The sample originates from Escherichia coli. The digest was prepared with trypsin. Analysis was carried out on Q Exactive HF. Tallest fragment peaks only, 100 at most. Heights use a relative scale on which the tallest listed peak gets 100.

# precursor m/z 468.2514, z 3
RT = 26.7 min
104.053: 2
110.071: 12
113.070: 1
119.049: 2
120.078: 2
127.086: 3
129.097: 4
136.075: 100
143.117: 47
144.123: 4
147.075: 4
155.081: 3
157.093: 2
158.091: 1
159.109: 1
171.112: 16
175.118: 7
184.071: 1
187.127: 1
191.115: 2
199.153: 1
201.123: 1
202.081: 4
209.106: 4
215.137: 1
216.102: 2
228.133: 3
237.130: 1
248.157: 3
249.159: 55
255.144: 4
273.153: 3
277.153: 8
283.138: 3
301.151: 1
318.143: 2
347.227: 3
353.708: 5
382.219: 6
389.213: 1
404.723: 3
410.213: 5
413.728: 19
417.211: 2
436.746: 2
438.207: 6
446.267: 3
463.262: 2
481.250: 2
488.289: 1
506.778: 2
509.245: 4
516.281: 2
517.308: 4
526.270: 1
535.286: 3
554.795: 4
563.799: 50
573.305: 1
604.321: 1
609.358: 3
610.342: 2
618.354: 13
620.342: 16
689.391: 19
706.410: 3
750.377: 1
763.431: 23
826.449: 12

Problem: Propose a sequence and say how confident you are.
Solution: YLGGSVHATAGTLR
How sure: firm, 99%

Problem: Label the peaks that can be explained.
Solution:
136.075	imm(Y)
249.159	a2
563.799	y12^2
689.391	y7
413.728	y8^2
620.342	y13^2
618.354	y6
826.449	y8
110.071	imm(H)
277.153	b2
175.118	y1
554.795	y12-H2O^2
202.081	GGS internal
517.308	y5
535.286	y11^2
446.267	y4
404.723	y8-H2O^2
463.262	y9^2
506.778	y10^2
301.151	GGSV internal
215.137	TL internal
158.091	y1-NH3
184.071	GGS-H2O internal
Probably mixed in: AVGPYVVTK, charge 2, m/z 467.27; its peaks: b2 171.112, b3 228.133, y2 248.157, y3 347.227, y5 609.358, y6 706.410, y7 763.431